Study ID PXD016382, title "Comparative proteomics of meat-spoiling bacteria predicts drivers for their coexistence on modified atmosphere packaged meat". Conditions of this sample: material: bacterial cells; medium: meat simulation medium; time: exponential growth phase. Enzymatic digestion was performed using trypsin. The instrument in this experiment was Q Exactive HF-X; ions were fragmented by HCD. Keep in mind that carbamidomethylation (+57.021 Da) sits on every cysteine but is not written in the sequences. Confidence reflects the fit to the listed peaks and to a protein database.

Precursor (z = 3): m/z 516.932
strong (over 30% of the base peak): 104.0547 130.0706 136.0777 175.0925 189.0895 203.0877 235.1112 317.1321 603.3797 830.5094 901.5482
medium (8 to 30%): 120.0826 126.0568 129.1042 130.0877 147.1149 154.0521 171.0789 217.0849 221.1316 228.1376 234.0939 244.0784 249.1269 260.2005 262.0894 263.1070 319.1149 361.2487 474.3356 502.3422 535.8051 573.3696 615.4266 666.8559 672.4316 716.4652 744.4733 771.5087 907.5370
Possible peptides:
1. SEDFYYEILNKK, very high, 99%
PTMs: none
Molecular formula: C72H105N15O23
Explained intensity: 27%
Residues the ladder does not order: S1-E2, D3-F4, L9-K11
Peak annotations: Imm-F at 120.0826 | y1-H2O at 129.1042 | y1-NH3 at 130.0877 | Imm-Y at 136.0777 | y1 at 147.1149 | a2 at 189.0895 | b2 at 217.0849 | y4 at 502.3422 | y8^2 at 535.8051 | y5 at 615.4266 | y10^2 at 666.8559 | y6 at 744.4733 | y7 at 907.5370
Looks chimeric with: MANLEITLK [z=2] - b2 at 203.0877 | y2 at 260.2005 | b3 at 317.1321 | y3 at 361.2487 | y4 at 474.3356 | y5 at 603.3797 | y6 at 716.4652 | y7 at 830.5094 | y8 at 901.5482